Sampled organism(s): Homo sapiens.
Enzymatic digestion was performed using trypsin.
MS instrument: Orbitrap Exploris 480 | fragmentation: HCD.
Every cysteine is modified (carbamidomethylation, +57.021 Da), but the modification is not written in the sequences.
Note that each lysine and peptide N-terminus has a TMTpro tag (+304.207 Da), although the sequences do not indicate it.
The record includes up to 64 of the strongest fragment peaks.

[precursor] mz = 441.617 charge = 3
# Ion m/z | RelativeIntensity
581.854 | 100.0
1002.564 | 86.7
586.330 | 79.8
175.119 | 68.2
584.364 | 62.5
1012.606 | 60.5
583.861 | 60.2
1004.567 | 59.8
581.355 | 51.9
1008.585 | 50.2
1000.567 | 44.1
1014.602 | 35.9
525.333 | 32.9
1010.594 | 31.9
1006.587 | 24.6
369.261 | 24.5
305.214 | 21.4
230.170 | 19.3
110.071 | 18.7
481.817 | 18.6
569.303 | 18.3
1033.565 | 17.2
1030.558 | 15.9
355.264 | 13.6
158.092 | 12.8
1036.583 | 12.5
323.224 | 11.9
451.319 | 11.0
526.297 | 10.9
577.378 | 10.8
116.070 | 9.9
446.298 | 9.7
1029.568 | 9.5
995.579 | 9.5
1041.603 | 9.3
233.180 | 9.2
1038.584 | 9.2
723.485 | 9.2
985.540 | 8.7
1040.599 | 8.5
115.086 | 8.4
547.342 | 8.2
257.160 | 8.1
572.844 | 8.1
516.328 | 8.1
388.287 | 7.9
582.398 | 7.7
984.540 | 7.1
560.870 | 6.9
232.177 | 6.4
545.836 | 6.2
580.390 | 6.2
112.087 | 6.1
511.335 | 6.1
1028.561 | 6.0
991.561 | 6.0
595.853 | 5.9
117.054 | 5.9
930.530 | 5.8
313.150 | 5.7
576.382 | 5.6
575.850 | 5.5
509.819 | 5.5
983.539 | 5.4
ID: KPGASVR
ID confidence: very high, 99%
Modified residues: only the fixed ones
Bond coverage: 5 of 6
Taxon: Homo sapiens
Residues the ladder does not order: P2-G3
Peak assignments:
- imm. R-NH3, 112.087
- y1-NH3, 158.092
- y1, 175.119
- y2-NH3, 257.160
- intact tag, 305.214
- internal PGAS, 313.150
- b1^2+, 369.261
- b3^2+, 446.298
- b4^2+, 481.817
- b5-H2O^2+, 516.328
- b5^2+, 525.333
- y6-NH3, 569.303
- y6, 586.330